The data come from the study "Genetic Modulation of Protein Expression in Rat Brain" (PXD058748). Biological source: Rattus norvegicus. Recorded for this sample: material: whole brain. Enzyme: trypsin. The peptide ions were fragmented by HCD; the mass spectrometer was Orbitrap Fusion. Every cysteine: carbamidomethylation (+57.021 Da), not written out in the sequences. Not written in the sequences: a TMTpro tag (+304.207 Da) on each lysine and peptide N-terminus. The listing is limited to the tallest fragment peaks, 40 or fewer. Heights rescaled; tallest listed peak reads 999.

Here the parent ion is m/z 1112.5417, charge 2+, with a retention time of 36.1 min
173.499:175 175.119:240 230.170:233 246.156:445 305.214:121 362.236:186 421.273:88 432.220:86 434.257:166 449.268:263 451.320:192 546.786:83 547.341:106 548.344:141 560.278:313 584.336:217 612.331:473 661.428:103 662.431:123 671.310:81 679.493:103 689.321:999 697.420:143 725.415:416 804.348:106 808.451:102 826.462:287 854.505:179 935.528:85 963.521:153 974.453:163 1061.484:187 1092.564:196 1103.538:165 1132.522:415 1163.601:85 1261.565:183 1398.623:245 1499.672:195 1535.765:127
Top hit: GSYLTHEASGLDEQGEAR - almost certain, 99%
Elemental formula: C87[13C]7H147N25[15N]2O35
Monoisotopic mass: 2223.0728 Da
Error: -1.8 ppm
Protein's organism: Rattus norvegicus
Neutral mass: 2223.069 Da
Stretches of unproven order: G10-L11, G15-E16
Peaks accounted for:
- y(1), 175.119
- y(2), 246.156
- intact tag, 305.214
- b(1), 362.236
- a(2), 421.273
- y(4), 432.220
- b(2), 449.268
- y(5), 560.278
- a(3), 584.336
- b(3), 612.331
- y(6)-H2O, 671.310
- y(6), 689.321
- a(4), 697.420
- b(4), 725.415
- y(7), 804.348
- b(5)-H2O, 808.451
- b(5), 826.462
- a(6), 935.528
- b(6), 963.521
- y(9), 974.453
- y(10), 1061.484
- b(7), 1092.564
- prec-H2O²⁺, 1103.538
- y(11), 1132.522
- b(8), 1163.601
- y(12), 1261.565
- y(13), 1398.623
- y(14), 1499.672
- b(12), 1535.765